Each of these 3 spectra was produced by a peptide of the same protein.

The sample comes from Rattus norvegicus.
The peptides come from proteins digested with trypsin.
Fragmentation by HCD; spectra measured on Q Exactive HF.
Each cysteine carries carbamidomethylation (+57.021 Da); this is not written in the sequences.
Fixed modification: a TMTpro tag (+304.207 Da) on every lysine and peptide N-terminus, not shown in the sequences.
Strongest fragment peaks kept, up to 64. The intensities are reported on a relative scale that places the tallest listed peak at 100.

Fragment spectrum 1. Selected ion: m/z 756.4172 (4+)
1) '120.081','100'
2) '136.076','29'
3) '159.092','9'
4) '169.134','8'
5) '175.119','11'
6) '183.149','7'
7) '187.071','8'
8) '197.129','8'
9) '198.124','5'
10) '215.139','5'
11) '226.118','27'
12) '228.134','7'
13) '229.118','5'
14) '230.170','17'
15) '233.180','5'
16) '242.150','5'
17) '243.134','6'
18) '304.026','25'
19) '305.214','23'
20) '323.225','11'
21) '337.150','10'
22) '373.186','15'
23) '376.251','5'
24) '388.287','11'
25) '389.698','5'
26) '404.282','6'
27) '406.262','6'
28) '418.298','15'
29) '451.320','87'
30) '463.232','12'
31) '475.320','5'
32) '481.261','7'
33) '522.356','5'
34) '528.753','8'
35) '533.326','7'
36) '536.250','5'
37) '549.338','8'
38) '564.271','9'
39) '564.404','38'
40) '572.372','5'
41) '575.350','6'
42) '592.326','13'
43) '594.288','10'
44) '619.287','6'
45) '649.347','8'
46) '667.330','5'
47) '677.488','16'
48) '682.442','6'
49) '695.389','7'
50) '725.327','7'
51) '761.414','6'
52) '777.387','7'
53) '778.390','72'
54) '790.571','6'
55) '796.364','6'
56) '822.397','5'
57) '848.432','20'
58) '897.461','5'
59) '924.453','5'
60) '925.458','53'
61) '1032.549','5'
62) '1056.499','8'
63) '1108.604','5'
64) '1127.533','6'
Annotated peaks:
120.08	imm. F
136.08	imm. Y
187.07	int AD
197.13	int TL-H2O
198.12	int PQ-CO
215.14	int TL
226.12	int PQ
228.13	int AVG
242.15	int GAI
243.13	int IE
305.21	whole tag
373.19	int PQF
406.26	b1
451.32	y1
536.25	int PQFY
564.40	y2
592.33	b3
649.35	b4
677.49	y3
778.39	b5
790.57	y4
897.46	a6
925.46	b6
1056.50	b7
1127.53	b8
Suggested sequence: TADGEFMAVGAIEPQFYTLLLK
Confidence in the match: 99%

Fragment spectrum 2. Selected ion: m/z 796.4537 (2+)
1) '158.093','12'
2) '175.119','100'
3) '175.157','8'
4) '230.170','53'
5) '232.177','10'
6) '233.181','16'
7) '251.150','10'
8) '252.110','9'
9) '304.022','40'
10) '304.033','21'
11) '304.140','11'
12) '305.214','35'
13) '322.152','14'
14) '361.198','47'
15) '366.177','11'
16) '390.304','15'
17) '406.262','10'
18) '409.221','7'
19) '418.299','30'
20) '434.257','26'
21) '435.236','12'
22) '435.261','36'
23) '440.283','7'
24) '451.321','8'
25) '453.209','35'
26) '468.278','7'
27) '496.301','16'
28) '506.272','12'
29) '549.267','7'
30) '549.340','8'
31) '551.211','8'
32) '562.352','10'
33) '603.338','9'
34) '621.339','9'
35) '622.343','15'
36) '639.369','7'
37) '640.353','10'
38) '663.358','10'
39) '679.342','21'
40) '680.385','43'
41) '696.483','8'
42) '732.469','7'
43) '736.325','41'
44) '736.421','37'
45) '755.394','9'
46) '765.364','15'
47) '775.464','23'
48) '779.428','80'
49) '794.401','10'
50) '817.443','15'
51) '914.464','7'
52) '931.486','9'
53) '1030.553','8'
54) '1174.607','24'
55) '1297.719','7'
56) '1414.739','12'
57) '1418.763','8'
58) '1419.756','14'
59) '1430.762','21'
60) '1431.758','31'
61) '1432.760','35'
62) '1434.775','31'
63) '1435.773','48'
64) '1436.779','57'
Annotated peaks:
158.09	y1-NH3
175.12	y1
304.14	int HPS-H2O
305.21	whole tag
322.15	int HPS
390.30	a1
409.22	y7²⁺
418.30	b1
435.24	int PSHL
496.30	y4
506.27	int PSHLA
562.35	b3
663.36	y6-NH3
680.39	y6
775.46	b5
817.44	y7
914.46	y8-NH3
931.49	y8
1030.55	y9
1174.61	y11
Suggested sequence: LGSVNHPSHLAR
Confidence in the match: 99%

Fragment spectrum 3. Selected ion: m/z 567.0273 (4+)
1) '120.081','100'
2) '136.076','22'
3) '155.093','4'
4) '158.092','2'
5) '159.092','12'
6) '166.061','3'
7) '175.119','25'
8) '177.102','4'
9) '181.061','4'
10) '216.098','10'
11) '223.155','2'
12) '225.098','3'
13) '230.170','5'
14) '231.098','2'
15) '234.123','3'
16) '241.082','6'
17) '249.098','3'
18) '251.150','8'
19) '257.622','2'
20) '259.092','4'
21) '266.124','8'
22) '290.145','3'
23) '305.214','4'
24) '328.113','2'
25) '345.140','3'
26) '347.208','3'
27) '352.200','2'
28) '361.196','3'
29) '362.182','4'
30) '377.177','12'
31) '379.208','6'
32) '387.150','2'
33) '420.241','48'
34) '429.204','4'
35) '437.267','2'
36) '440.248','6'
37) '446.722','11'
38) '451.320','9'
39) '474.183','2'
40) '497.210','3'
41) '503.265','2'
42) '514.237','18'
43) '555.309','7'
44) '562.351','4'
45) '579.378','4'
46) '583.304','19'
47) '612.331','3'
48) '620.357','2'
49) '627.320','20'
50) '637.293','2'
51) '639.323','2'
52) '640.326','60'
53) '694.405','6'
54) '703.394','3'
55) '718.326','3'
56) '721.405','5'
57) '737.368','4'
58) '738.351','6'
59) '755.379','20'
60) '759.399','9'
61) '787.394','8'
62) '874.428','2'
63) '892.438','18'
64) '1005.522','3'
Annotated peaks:
120.08	imm. F
136.08	imm. Y
158.09	y1-NH3
175.12	y1
216.10	int SQ
223.16	int IH-CO
225.10	int HS
231.10	int EE-CO
241.08	int EE-H2O
251.15	int IH
257.62	y4²⁺
259.09	int EE
266.12	int HQ
290.15	y2
305.21	whole tag
345.14	int SQE
377.18	y3
379.21	int IHQ
387.15	int QEE
420.24	b1
446.72	y7²⁺
474.18	int SQEE
497.21	y4-NH3
503.27	y8²⁺
514.24	y4
555.31	a2
583.30	b2
612.33	a3
627.32	y5
640.33	b3
737.37	y6-H2O
738.35	y6-NH3
755.38	y6
759.40	a4
787.39	b4
874.43	b5
892.44	y7
1005.52	y8
Suggested sequence: DYGFSQEEIHQLHSDR
Confidence in the match: 99%

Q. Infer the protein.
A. Alpha-methylacyl-CoA racemase (Amacr, P70473).

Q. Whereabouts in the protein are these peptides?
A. LGSVNHPSHLAR (37-48), TADGEFMAVGAIEPQFYTLLLK (225-246), DYGFSQEEIHQLHSDR (356-371).

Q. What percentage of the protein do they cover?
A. The peptides cover 50 of the 382 residues, i.e. 13%.